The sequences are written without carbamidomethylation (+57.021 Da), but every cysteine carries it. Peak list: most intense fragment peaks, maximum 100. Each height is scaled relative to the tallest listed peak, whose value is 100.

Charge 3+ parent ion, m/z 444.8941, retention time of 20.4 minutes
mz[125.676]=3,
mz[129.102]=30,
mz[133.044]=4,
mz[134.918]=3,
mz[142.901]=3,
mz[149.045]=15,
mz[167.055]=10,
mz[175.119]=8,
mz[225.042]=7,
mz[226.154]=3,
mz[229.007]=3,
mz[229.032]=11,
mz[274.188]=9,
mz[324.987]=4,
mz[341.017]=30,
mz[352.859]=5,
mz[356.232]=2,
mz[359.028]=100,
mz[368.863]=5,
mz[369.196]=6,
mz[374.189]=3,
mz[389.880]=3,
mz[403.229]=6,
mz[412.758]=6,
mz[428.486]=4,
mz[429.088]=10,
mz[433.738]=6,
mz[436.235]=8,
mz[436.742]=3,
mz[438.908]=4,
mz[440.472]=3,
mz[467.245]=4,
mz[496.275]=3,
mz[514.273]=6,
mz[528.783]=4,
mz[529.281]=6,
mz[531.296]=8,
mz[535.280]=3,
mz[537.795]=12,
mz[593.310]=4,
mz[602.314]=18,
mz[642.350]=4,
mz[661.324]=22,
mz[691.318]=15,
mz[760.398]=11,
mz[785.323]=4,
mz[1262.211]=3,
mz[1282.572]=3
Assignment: KNLSAQCQEVR
Assignment confidence: 90%
Modified residues: only the fixed ones
Elemental formula: C53H93N19O19S
Calculated mass: 1331.6616 Da
Mass error: -0.8 ppm
Bond coverage: 6 of 10
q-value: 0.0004
Organism: Homo sapiens
Observed mass: 1331.660 Da
Marked peaks: immonium C(cam) 133.044, y1 175.119, y2 274.188, b3 356.232, y3 403.229, y4 531.296, b6 642.350, y5 691.318

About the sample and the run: Origin (species): Homo sapiens. The sample: material: frontal cortex; clinical group: Alzheimer's disease. Peptides were generated by digestion with Lys-N. Data were collected with HCD fragmentation on Orbitrap Eclipse.